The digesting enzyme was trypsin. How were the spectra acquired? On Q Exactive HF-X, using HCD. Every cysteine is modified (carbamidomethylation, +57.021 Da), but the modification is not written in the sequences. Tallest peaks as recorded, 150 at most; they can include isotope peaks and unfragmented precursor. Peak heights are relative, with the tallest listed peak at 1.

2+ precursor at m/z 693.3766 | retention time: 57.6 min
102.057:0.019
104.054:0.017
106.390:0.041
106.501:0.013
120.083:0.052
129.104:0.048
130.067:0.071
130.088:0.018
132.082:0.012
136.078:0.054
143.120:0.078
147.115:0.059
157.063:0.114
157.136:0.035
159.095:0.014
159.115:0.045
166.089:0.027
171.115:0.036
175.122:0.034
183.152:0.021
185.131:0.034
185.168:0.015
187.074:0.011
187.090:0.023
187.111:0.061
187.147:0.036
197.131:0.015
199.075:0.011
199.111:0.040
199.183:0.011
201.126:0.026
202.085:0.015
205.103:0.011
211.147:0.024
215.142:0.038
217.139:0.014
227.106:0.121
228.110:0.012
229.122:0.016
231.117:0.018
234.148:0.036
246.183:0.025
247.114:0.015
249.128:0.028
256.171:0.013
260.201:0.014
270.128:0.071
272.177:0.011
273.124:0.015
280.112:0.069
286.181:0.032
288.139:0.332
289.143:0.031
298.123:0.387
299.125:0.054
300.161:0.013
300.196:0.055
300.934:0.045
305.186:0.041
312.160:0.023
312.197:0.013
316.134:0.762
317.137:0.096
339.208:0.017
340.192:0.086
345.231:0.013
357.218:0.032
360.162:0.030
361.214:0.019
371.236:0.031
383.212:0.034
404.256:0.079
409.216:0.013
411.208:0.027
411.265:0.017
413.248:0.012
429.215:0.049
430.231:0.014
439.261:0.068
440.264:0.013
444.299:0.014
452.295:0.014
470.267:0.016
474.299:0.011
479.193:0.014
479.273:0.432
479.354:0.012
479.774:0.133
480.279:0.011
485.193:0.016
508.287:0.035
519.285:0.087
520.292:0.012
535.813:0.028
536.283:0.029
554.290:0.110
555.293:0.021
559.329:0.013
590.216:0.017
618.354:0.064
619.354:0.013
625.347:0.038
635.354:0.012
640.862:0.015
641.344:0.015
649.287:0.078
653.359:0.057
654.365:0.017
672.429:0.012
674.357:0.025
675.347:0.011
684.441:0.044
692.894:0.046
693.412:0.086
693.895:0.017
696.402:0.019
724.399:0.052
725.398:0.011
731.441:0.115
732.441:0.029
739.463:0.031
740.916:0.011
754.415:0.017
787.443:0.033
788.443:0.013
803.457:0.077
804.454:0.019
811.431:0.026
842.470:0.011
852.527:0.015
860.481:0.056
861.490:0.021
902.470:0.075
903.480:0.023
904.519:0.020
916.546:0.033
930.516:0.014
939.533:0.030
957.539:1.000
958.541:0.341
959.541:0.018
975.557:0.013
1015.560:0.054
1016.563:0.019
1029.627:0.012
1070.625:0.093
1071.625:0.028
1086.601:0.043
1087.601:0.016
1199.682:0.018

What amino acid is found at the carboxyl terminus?
The residue is lysine (K).

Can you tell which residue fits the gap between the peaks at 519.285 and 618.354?
For a gap of 99.069, the match is valine (V), with residue mass 99.068.

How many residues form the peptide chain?
Length: 12 residues.

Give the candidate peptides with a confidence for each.
EWIPELVDVASK (99%)

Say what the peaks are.
* 102.06 = a1
* 129.10 = y1-H2O
* 130.09 = y1-NH3
* 143.12 = int. VA-CO
* 147.12 = y1
* 159.10 = imm. W
* 171.12 = int. VA
* 183.15 = int. IP-CO
* 199.11 = int. PE-CO
* 211.15 = int. IP
* 227.11 = int. PE
* 228.11 = int. PE M+1
* 234.15 = y2
* 288.14 = a2
* 289.14 = a2 M+1
* 298.12 = b2-H2O
* 299.13 = b2-H2O M+1
* 305.19 = y3
* 316.13 = b2
* 317.14 = b2 M+1
* 340.19 = int. IPE
* 357.22 = y7-H2O²⁺
* 404.26 = y4
* 411.21 = b3-H2O
* 429.22 = b3
* 439.26 = int. PELV
* 440.26 = int. PELV M+1
* 470.27 = y9-H2O²⁺
* 479.27 = y9²⁺
* 479.77 = y9²⁺ M+1
* 480.28 = y9²⁺ M+2
* 519.29 = y5
* 520.29 = y5 M+1
* 535.81 = y10²⁺
* 554.29 = int. PELVD
* 555.29 = int. PELVD M+1
* 618.35 = y6
* 619.35 = y6 M+1
* 653.36 = int. PELVDV
* 654.37 = int. PELVDV M+1
* 731.44 = y7
* 732.44 = y7 M+1
* 842.47 = y8-H2O
* 860.48 = y8
* 861.49 = y8 M+1
* 939.53 = y9-H2O
* 957.54 = y9
* 958.54 = y9 M+1
* 959.54 = y9 M+2
* 1070.63 = y10
* 1071.63 = y10 M+1
Likely also present: SVLALDLDDVAVR [z=2] - y1 175.12, b2 187.11, b3 300.20, y3 345.23, b4 371.24, y4 444.30, y5 559.33, y6 674.36, y7 787.44, y8 902.47, y9 1015.56, y10 1086.60, y11 1199.68